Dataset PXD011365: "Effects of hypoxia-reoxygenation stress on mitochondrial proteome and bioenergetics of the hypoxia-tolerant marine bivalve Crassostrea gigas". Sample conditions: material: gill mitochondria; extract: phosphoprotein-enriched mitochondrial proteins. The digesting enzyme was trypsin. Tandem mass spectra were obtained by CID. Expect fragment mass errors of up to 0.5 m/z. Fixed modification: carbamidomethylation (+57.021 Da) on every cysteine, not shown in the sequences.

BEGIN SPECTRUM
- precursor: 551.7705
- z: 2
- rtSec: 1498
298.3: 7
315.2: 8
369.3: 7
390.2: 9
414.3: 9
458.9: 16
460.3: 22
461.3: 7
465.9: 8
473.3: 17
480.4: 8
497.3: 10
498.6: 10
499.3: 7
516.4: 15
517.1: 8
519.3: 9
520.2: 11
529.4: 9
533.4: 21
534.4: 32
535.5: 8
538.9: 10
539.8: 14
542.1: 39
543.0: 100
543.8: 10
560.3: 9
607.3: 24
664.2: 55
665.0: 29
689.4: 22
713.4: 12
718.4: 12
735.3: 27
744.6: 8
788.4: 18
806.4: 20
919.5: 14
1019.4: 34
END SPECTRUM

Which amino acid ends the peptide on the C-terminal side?
That is lysine (K).

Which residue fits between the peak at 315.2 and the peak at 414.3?
For a gap of 99.1, the match is valine (V), with residue mass 99.1.

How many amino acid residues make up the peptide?
10 residues long.

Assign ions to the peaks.
390.2	y3
560.3	y5
689.4	y6
788.4	y7
458.9	y8++
315.2	b3
414.3	b4
713.4	b7
298.3	b3-NH3
543.0	prec-H2O++

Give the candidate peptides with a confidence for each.
1. DAQVEVANEK, 99%